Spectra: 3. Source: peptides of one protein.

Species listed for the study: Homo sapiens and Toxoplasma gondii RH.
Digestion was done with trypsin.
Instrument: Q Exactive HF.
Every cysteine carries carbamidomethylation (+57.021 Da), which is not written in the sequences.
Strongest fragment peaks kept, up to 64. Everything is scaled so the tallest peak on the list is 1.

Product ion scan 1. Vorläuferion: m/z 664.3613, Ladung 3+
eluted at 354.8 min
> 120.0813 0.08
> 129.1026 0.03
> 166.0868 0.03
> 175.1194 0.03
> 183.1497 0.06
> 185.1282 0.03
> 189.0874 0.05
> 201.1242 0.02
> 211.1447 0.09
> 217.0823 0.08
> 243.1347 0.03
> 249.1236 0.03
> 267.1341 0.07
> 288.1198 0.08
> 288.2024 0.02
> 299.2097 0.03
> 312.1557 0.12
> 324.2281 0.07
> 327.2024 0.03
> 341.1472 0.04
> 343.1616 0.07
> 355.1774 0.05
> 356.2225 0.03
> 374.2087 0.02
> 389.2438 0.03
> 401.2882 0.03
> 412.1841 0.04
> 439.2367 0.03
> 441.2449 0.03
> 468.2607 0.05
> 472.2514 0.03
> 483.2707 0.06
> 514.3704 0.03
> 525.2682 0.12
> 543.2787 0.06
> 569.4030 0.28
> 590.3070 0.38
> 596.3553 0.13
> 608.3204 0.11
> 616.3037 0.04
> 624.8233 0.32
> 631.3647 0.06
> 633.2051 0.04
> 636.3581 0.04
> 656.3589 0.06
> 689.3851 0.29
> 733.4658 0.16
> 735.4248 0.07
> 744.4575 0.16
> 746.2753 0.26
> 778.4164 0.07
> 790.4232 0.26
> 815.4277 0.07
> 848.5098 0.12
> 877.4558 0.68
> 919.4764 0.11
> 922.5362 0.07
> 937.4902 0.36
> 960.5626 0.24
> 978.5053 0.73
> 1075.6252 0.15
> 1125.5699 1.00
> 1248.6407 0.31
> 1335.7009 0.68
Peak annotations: y1 = 175.1194 | y2 = 288.2024 | y5 = 590.3070 | y6 = 689.3851 | y7 = 790.4232 | y8 = 877.4558 | y8++ = 439.2367 | y9 = 978.5053 | y10 = 1125.5699 | y12 = 1335.7009 | b2 = 217.0823 | b3 = 288.1198 | b6 = 543.2787 | b7 = 656.3589 | b4-H2O = 341.1472 | b5-H2O = 412.1841 | b6-H2O = 525.2682 | a2 = 189.0874 | int. LP-CO = 183.1497 | int. AL = 185.1282 | int. TV = 201.1242 | int. LP = 211.1447 | int. FT = 249.1236 | int. LLP = 324.2281 | int. AAAL = 327.2024 | int. EAAA = 343.1616 | F immonium = 120.0813
Best candidate: SEAAALLPLFTSTVCAALR (confidence 0.99)

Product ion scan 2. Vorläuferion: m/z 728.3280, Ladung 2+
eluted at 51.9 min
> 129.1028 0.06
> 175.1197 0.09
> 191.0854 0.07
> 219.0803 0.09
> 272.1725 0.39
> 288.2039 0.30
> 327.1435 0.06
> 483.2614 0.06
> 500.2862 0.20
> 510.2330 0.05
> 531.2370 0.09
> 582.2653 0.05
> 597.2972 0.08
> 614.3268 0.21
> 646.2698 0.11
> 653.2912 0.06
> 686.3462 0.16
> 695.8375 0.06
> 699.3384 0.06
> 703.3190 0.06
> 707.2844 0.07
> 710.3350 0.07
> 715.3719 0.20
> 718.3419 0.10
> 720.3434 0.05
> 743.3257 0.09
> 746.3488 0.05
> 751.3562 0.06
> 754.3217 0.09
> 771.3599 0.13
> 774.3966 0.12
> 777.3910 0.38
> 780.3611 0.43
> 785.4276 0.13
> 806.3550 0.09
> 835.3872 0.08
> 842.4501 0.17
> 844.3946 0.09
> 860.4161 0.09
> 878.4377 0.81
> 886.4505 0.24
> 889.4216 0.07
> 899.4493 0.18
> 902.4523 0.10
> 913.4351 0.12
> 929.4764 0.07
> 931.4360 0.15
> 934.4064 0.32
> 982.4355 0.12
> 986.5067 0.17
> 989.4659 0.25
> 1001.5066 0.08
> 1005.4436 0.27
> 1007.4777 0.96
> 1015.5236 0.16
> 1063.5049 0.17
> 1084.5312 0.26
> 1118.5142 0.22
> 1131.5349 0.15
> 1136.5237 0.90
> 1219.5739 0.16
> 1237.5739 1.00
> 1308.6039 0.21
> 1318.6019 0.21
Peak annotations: y1 = 175.1197 | y2 = 288.2039 | y4 = 500.2862 | y5 = 614.3268 | y6 = 777.3910 | y7 = 878.4377 | y8 = 1007.4777 | y9 = 1136.5237 | y10 = 1237.5739 | y11 = 1308.6039 | b2 = 219.0803 | y4-NH3 = 483.2614 | y5-NH3 = 597.2972 | y8-H2O = 989.4659 | y9-H2O = 1118.5142 | a2 = 191.0854
Best candidate: M[+15.9949]ATEETYNPDLR (confidence 0.99)

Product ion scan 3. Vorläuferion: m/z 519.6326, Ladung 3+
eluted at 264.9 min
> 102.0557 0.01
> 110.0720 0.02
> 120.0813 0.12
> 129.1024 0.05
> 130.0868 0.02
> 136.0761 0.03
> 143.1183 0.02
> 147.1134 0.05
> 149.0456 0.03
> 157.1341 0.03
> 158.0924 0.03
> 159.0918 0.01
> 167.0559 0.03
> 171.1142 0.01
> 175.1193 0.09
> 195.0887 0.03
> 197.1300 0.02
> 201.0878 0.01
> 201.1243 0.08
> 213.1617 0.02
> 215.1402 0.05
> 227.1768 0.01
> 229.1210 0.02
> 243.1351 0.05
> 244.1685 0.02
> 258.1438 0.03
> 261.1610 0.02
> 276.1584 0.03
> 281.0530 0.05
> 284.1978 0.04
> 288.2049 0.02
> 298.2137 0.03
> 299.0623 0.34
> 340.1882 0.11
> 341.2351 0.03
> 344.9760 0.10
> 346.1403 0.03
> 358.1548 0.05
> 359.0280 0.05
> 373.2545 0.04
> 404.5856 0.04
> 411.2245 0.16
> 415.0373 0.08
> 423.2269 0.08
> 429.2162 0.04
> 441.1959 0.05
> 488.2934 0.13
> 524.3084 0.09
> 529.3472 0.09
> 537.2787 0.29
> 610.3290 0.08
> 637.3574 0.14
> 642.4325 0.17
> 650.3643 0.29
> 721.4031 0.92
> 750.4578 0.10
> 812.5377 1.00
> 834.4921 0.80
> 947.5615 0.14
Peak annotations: y1 = 175.1193 | y3 = 423.2269 | y4 = 537.2787 | y5 = 650.3643 | y6 = 721.4031 | y7 = 834.4921 | y8 = 947.5615 | b6 = 610.3290 | y1-NH3 = 158.0924 | int. EL-CO = 215.1402 | int. IL = 227.1768 | int. EL = 243.1351 | int. LAI = 298.2137 | int. PEL = 340.1882 | int. PELA = 411.2245 | int. PELAI = 524.3084 | E immonium = 102.0557 | F immonium = 120.0813
Best candidate: AQPELAILAINTFR (confidence 0.99)

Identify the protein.
AP complex subunit beta (BN1205_090420, B9QK09, Toxoplasma gondii).

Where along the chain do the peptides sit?
AQPELAILAINTFR (79-92), MATEETYNPDLR (511-522), SEAAALLPLFTSTVCAALR (901-919).

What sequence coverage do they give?
5% of the sequence (45 out of 924 residues).